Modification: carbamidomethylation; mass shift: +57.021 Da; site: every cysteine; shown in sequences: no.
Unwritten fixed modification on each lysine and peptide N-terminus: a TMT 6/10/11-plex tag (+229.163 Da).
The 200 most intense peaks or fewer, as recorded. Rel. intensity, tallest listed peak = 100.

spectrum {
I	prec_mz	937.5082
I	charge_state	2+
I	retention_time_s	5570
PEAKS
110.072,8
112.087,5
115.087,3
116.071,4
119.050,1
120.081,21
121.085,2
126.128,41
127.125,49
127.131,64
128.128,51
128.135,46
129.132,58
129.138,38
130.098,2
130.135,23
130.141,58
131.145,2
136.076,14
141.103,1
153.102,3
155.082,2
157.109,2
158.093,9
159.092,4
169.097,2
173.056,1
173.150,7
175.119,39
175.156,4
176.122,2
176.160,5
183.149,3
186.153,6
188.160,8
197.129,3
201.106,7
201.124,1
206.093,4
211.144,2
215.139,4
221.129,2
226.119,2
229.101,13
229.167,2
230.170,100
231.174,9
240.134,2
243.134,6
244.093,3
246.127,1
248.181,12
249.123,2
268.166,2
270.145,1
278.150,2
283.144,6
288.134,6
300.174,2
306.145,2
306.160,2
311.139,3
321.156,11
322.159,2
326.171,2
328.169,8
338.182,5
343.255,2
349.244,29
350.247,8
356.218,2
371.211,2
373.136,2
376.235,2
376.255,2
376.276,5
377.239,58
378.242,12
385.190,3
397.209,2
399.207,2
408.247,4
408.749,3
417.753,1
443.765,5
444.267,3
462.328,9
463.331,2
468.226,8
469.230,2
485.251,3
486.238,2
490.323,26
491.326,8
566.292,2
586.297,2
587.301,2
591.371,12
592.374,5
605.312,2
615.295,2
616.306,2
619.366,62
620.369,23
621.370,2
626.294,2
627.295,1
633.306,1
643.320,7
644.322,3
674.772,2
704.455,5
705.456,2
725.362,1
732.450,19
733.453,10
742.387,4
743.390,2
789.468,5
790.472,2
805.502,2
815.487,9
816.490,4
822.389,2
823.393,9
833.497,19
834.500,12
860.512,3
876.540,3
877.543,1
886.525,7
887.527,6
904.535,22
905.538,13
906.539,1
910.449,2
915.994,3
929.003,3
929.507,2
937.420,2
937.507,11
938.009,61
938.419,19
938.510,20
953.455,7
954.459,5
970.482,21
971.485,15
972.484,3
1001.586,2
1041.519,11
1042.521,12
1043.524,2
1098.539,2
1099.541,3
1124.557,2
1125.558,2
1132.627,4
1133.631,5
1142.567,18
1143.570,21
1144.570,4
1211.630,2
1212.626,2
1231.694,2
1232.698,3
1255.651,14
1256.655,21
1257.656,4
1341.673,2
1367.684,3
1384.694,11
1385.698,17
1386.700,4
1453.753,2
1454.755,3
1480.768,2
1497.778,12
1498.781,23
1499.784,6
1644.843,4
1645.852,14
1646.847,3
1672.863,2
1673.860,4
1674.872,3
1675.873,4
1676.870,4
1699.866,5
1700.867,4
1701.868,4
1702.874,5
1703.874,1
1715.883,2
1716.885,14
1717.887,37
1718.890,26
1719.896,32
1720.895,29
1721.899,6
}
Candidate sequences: {"FLEITAPMVGTFYR": "confident, 99%"}
Modified residues: only the fixed ones
Precursor error: +0.4 ppm
Share of listed intensity explained: 73%
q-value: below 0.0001
Protein: Biotin carboxyl carrier protein of acetyl-CoA carboxylase (accB, Q54761)
Residues: 80-93
Peak identities: 175.119 y1+, 338.182 y2+, 485.251 y3+, 586.297 y4+, 643.320 y5+, 742.387 y6+, 970.482 y8+, 1041.519 y9+, 1142.567 y10+, 1255.651 y11+, 1384.694 y12+, 1497.778 y13+, 377.239 b1+, 490.323 b2+, 619.366 b3+, 732.450 b4+, 833.497 b5+, 904.535 b6+, 1001.586 b7+, 1132.627 b8+, 1231.694 b9+, 157.109 y1-H2O+, 158.093 y1-NH3+, 321.156 y2-NH3+, 468.226 y3-NH3+, 626.294 y5-NH3+, 725.362 y6-NH3+, 953.455 y8-NH3+, 1124.557 y10-H2O+, 815.487 b5-H2O+, 886.525 b6-H2O+, 349.244 a1+, 462.328 a2+, 591.371 a3+, 704.455 a4+, 805.502 a5+, 876.540 a6+, 929.003 precursor-NH3++, 937.507 precursor++, 141.103 internal-AP-CO, 169.097 internal-AP, 197.129 internal-IT-H2O, 201.106 internal-PM-CO, 215.139 internal-IT, 221.129 internal-TF-CO, 229.101 internal-PM, 243.134 internal-LE, 249.123 internal-TF, 270.145 internal-TAP, 283.144 internal-FY-CO, 288.134 internal-GTF-H2O, 306.145 internal-GTF, 311.139 internal-FY, 328.169 internal-PMV, 356.218 internal-LEI, 385.190 internal-PMVG, 399.207 internal-APMV, 486.238 internal-PMVGT, 633.306 internal-PMVGTF, 112.087 R-NH3 immonium, 120.081 F immonium, 136.076 Y immonium, 230.170 whole tag, 126.128 reporter ion, 127.125 reporter ion, 127.131 reporter ion, 128.128 reporter ion, 128.135 reporter ion, 129.132 reporter ion, 129.138 reporter ion, 130.135 reporter ion, 130.141 reporter ion, 131.145 reporter ion, 121.085 F immonium 13C, 176.122 y1+ 13C, 231.174 whole tag 13C, 322.159 y2-NH3+ 13C, 350.247 a1+ 13C, 378.242 b1+ 13C, 463.331 a2+ 13C, 469.230 y3-NH3+ 13C, 491.326 b2+ 13C, 587.301 y4+ 13C, 592.374 a3+ 13C, 620.369 b3+ 13C, 621.370 b3+ 13C2, 627.295 y5-NH3+ 13C, 644.322 y5+ 13C, 705.456 a4+ 13C, 733.453 b4+ 13C, 743.390 y6+ 13C, 816.490 b5-H2O+ 13C, 834.500 b5+ 13C, 877.543 a6+ 13C, 887.527 b6-H2O+ 13C, 905.538 b6+ 13C, 906.539 b6+ 13C2, 929.507 precursor-NH3++ 13C, 954.459 y8-NH3+ 13C, 971.485 y8+ 13C, 972.484 y8+ 13C2, 1042.521 y9+ 13C, 1043.524 y9+ 13C2, 1125.558 y10-H2O+ 13C, 1133.631 b8+ 13C, 1143.570 y10+ 13C, 1144.570 y10+ 13C2, 1232.698 b9+ 13C, 1256.655 y11+ 13C, 1257.656 y11+ 13C2, 1385.698 y12+ 13C, 1386.700 y12+ 13C2

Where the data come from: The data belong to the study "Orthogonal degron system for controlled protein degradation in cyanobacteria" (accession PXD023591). The sample under study is from Synechococcus elongatus PCC 7942 = FACHB-805. Sample details: strain: PCC 7942; method: TMT labelling, nanoLC-MS/MS Q Exactive HF-X, HCD DDA; mixed conditions: uninduced, 2 h induced, 4 h induced degron system (3 replicates each). The peptides result from digestion with trypsin.